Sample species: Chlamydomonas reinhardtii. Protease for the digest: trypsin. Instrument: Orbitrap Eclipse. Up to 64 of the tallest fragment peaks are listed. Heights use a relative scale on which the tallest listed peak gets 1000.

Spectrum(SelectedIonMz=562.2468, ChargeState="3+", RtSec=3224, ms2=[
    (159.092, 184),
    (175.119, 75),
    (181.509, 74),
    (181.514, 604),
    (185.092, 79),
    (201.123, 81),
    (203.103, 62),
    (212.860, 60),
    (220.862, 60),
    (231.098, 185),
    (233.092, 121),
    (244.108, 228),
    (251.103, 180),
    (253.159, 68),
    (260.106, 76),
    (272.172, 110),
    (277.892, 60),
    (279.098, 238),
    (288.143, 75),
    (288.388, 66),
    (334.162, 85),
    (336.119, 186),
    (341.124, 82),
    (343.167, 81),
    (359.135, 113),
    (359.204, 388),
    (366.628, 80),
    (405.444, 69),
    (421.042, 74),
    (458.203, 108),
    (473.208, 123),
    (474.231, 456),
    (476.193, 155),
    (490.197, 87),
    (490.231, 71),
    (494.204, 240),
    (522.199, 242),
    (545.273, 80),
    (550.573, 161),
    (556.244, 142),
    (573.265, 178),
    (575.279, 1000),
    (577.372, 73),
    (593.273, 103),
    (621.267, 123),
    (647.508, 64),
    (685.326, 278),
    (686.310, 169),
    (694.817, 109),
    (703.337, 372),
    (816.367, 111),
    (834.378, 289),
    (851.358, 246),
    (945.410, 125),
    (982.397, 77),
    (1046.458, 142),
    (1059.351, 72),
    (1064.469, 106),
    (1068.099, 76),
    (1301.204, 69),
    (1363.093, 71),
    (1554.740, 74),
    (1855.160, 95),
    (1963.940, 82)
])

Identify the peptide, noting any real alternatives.
1. YDGWVTEMQTDSPR [0.99]

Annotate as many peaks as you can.
m/z 175.119: y1
m/z 272.172: y2
m/z 359.204: y3
m/z 474.231: y4
m/z 575.279: y5
m/z 288.143: y5²⁺
m/z 703.337: y6
m/z 834.378: y7
m/z 1064.469: y9
m/z 279.098: b2
m/z 336.119: b3
m/z 522.199: b4
m/z 621.267: b5
m/z 851.358: b7
m/z 982.397: b8
m/z 685.326: y6-H2O
m/z 686.310: y6-NH3
m/z 343.167: y6-H2O²⁺
m/z 816.367: y7-H2O
m/z 945.410: y8-H2O
m/z 473.208: y8-H2O²⁺
m/z 1046.458: y9-H2O
m/z 573.265: y10-H2O²⁺
m/z 694.817: y12-H2O²⁺
m/z 251.103: a2
m/z 494.204: a4
m/z 593.273: a5
m/z 556.244: parent-H2O³⁺
m/z 185.092: int. SP
m/z 201.123: int. VT
m/z 203.103: int. TE-CO
m/z 231.098: int. TE
m/z 244.108: int. GW
m/z 260.106: int. MQ
m/z 359.135: int. DGW
m/z 458.203: int. DGWV
m/z 490.197: int. TEMQ
m/z 159.092: imm W

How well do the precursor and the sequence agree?
The deviation from the calculated m/z of 562.2472 is -0.8 ppm.

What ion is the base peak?
At m/z 575.279 the ion is y5, which denotes the last 5 residues (TDSPR), charge 1+.

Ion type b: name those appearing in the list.
b2, b3, b4, b5, b7 and b8.